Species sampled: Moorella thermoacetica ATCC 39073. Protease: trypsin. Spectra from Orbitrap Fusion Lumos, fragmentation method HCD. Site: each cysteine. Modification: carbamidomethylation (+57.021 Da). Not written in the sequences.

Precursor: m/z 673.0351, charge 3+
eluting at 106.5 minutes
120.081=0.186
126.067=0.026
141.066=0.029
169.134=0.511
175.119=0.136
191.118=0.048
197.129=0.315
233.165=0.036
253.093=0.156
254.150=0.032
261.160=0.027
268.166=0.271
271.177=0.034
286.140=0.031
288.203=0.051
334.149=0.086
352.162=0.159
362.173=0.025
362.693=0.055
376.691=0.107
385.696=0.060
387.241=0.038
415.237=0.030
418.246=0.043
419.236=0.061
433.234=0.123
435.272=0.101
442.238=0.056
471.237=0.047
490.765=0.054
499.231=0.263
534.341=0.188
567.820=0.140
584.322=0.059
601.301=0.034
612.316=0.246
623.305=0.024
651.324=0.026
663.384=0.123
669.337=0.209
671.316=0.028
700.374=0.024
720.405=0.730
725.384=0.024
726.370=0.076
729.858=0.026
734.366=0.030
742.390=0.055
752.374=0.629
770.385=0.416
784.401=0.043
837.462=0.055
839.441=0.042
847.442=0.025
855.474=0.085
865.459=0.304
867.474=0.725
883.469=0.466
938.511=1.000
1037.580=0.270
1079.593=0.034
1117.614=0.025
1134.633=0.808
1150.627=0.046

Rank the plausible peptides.
#1 HDVFLGTLPVAFGEVFLR | 0.99

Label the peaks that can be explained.
y_1 at 175.119 | y_2 at 288.203 | y_3 at 435.272 | y_4 at 534.341 | y_5 at 663.384 | y_6 at 720.405 | y_7 at 867.474 | y_8 at 938.511 | y_9 at 1037.580 | y_10 at 1134.633 | y_10++ at 567.820 | b_2 at 253.093 | b_3 at 352.162 | b_4 at 499.231 | b_5 at 612.316 | b_6 at 669.337 | b_7 at 770.385 | b_7++ at 385.696 | b_8 at 883.469 | b_8++ at 442.238 | b_9++ at 490.765 | b_10 at 1079.593 | b_11 at 1150.627 | b_14++ at 742.390 | b_16++ at 865.459 | y_2-NH3 at 271.177 | y_3-NH3 at 418.246 | y_10-NH3 at 1117.614 | b_3-H2O at 334.149 | b_6-H2O at 651.324 | b_7-H2O at 752.374 | b_7-H2O++ at 376.691 | b_8-H2O++ at 433.234 | a_4 at 471.237 | a_5 at 584.322 | a_8 at 855.474 | int PV-CO at 169.134 | int PV at 197.129 | int FL-CO at 233.165 | int FL at 261.160 | int PVA at 268.166 | int GEV at 286.140 | int DVF at 362.173 | int PVAF at 415.237 | int PVAFGE at 601.301 | imm F at 120.081

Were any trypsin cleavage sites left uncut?
None were missed.

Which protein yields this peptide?
2-hydroxyglutaryl-CoA dehydratase, D-component (Moth_1418, Q2RIK8), residues 30 to 47; it is shared, with other genes numbering 1.